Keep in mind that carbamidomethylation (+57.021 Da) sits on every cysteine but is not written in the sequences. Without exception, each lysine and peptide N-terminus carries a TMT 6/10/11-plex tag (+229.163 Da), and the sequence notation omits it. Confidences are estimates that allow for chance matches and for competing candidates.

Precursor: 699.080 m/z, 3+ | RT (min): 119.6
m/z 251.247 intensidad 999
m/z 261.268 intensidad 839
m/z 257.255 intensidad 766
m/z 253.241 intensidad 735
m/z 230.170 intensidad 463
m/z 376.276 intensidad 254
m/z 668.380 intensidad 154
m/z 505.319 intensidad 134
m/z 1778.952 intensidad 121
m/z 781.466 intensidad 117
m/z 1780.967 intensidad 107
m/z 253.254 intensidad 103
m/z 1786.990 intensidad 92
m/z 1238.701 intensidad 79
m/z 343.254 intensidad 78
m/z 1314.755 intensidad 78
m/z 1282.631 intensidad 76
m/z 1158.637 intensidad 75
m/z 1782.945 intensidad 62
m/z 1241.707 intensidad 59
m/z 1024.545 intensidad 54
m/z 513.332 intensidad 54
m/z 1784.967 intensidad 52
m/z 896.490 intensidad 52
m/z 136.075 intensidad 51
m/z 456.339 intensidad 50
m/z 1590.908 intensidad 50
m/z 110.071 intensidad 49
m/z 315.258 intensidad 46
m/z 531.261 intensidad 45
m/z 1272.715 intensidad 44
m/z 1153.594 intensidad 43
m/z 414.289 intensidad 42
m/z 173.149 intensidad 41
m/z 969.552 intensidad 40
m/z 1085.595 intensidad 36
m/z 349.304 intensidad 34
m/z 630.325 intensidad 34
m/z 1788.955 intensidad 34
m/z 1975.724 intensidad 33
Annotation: imm Y at 136.075; intact tag at 230.170; a1 at 315.258; b1 at 343.254; y1 at 376.276; b2 at 456.339; y2 at 505.319; y3 at 668.380; y4 at 781.466; y5 at 896.490; y6 at 1024.545; y7 at 1153.594; y8 at 1282.631; b7 at 1314.755; b9 at 1590.908
Ranking: {"ILKEEQDLYEK": "99%"}
Modified residues: only the fixed ones
Calculated monoisotopic mass: 2094.2181 Da
Matched intensity: 27%
From protein: Myosin VI (MGAL_10B023042, A0A8B6H0Z6)
Residues: 490-500
Taxon: Mytilus galloprovincialis
Measured neutral mass: 2094.218 Da

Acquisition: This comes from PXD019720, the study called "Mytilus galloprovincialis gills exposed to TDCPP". Sample from Mytilus galloprovincialis. Experimental condition: run type: fraction series; material: gills; mixed conditions: control, solvent control (acetone) and TDCPP 10 µg/L at 7 and 28 days; extract: high pH reversed-phase peptide fraction; fraction: fraction 4. enzyme=trypsin. Instrument: LTQ Orbitrap Elite.